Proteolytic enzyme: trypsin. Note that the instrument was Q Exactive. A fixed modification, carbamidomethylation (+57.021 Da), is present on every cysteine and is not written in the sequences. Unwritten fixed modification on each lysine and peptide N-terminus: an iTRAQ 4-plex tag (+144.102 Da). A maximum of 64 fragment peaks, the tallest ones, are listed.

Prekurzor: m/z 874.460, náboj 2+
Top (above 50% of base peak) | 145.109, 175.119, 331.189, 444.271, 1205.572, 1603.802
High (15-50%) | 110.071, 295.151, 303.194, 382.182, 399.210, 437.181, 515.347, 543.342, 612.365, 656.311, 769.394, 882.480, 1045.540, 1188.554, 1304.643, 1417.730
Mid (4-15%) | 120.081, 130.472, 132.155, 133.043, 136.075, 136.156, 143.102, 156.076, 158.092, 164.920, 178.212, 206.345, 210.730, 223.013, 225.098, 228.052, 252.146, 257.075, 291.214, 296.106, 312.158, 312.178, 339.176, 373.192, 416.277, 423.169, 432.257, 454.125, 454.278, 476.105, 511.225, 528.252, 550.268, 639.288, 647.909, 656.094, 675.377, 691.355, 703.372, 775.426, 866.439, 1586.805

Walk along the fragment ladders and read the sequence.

The precursor at m/z 874.460 with charge 2+ has a neutral mass of 1746.905 Da.

With water plus a proton (19.018) as the starting point, the y ladder from the C-terminus reads:
y1 175.119: +156.101 = R
y2 312.178: +137.059 = H
y3 399.210: +87.032 = S
y4 528.252: +129.042 = E
y5 656.311: +128.059 = Q
y6 769.394: +113.083 = L/I
y7 882.480: +113.086 = L/I
y8 1045.540: +163.060 = Y
y9 1205.572: +160.032 = C(+57.02)
y10 1304.643: +99.071 = V
y11 1417.730: +113.087 = L/I
Subtracting the last y ion from MH+: 330.18 = W with the terminal +144.10

b series (read from the N-terminus; start 1.007, a proton):
b1 331.189: +330.182 = W with the terminal +144.10
b2 444.271: +113.082 = L/I
b3 543.342: +99.071 = V
b4 703.372: +160.030 = C(+57.02)
b5 866.439: +163.067 = Y

Answer: the peptide is WLVCYLLQESHR, with calculated mass 1746.900 Da. The ladders do not distinguish L from I.

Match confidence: 0.99
Fragment assignments: 331.189 b1, 1205.572 y9, 175.119 y1, 145.109 tag ion, 444.271 b2, 399.210 y3, 1304.643 y10, 1045.540 y8, 1417.730 y11, 543.342 b3, 882.480 y7, 769.394 y6, 110.071 imm(H), 1188.554 y9-NH3, 656.311 y5, 382.182 y3-NH3, 295.151 y2-NH3, 303.194 a1, 515.347 a3, 528.252 y4, 225.098 int SH, 866.439 b5, 703.372 b4, 550.268 int CYLL, 416.277 a2, 158.092 y1-NH3, 373.192 int LVC, 136.075 imm(Y), 511.225 y4-NH3, 312.178 y2, 639.288 y5-NH3, 675.377 a4, 423.169 int VCY, 133.043 imm(C(cam))